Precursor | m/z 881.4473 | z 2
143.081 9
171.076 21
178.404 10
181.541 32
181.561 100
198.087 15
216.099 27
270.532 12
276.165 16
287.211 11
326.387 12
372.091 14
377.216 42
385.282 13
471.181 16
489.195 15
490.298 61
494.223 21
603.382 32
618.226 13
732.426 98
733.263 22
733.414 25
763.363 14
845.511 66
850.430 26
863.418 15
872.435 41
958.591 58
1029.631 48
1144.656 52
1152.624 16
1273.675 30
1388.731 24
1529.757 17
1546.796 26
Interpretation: [Carbamidomethyl]-GTGTDEDALIEILTTR
How sure: 0.70
Other possibilities: nothing close
Neutral mass: 1760.880 Da
Ion assignments:
276.17 y2
377.22 y3
490.30 y4
603.38 y5
732.43 y6
845.51 y7
958.59 y8
1029.63 y9
1144.66 y10
1388.73 y12
1546.80 y14
216.10 b2
489.20 b5
733.26 b7
1529.76 y14-NH3
198.09 b2-H2O
471.18 b5-H2O
872.44 parent-H2O^2

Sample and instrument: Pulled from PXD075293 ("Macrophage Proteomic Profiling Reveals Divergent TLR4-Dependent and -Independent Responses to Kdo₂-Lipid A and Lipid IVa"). Source organism: Mus musculus. Recorded for this sample: strain: immortalized bone-marrow-derived macrophages (iBMDM); material: cells; genotype: wild type; treatment: Pam3CSK4 priming then transfected Kdo2-lipid A (double stimulation); time: 6 h priming then 24 h transfection. Proteins were proteolysed with trypsin. The instrument in this experiment was LTQ Orbitrap Elite; ions were fragmented by HCD.